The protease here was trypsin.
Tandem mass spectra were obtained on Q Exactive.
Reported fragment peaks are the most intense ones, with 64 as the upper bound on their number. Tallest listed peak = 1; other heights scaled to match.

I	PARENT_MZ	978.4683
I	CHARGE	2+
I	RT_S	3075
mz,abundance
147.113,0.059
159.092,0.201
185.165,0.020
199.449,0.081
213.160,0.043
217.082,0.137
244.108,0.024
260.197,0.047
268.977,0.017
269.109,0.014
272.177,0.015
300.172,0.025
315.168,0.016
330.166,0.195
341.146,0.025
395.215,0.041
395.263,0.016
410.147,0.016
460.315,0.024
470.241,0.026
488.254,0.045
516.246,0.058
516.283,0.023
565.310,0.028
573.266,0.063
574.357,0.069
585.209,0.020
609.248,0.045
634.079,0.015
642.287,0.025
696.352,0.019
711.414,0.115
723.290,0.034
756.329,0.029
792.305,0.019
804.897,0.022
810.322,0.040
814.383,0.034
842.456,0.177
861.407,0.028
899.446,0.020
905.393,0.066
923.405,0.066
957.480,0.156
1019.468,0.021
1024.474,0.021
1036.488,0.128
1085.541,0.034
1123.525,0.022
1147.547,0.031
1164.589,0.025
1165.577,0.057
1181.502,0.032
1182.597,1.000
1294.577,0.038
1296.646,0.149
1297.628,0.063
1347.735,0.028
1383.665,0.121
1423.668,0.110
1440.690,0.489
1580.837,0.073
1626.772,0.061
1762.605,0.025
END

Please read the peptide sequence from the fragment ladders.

The 2+ precursor at m/z 978.4683 corresponds to a neutral mass of 1954.922 Da.

Reading the y ions from the C-terminus, with water plus a proton (19.018) as the start:
y1 147.113: +128.095 = K
y2 260.197: +113.084 = L/I
y4 460.315: +200.118 = a mass that would fit L/I + S, or T + V
y5 574.357: +114.042 = N
y6 711.414: +137.057 = H
y7 842.456: +131.042 = M
y8 957.480: +115.024 = D
y9 1085.541: +128.061 = Q
y10 1182.597: +97.056 = P
y11 1296.646: +114.049 = N
y12 1383.665: +87.019 = S
y13 1440.690: +57.025 = G
y14 1626.772: +186.082 = W
From the final y ion to the whole peptide (MH+): 329.16 = a gap that this step does not resolve

The b series is read from the N-terminus and starts from a proton (1.007):
b2 217.082: +216.075 = a mass that would fit D + T, or E + S
b3 330.166: +113.084 = L/I
b4 516.246: +186.080 = W
b5 573.266: +57.020 = G

Result: [gap 216.075]LWGSNPQDMHN[gap 200.118]LK, incomplete where a mass is shown. I and L are not distinguished.

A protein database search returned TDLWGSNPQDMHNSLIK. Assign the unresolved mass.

TD weighs 216.075, for the gap of 216.075.
SL weighs 200.116, for the gap of 200.118.
The peptide's calculated mass is 1954.921 Da.

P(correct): 0.99
Interpreted peaks: [(147.113, "y(1)"), (159.092, "imm(W)"), (217.082, "b(2)"), (244.108, "internal-WG"), (260.197, "y(2)"), (269.109, "internal-MH"), (272.177, "internal-LW-CO"), (300.172, "internal-LW"), (315.168, "internal-NSL"), (330.166, "b(3)"), (341.146, "internal-PQD"), (460.315, "y(4)"), (470.241, "y(8)-H2O²⁺"), (488.254, "a(4)"), (516.246, "b(4)"), (573.266, "b(5)"), (574.357, "y(5)"), (609.248, "internal-PQDMH"), (642.287, "b(6)-H2O"), (711.414, "y(6)"), (723.290, "internal-PQDMHN"), (756.329, "b(7)-H2O"), (842.456, "y(7)"), (957.480, "y(8)"), (1085.541, "y(9)"), (1164.589, "y(10)-H2O"), (1165.577, "y(10)-NH3"), (1182.597, "y(10)"), (1296.646, "y(11)"), (1383.665, "y(12)"), (1423.668, "y(13)-NH3"), (1440.690, "y(13)"), (1626.772, "y(14)")]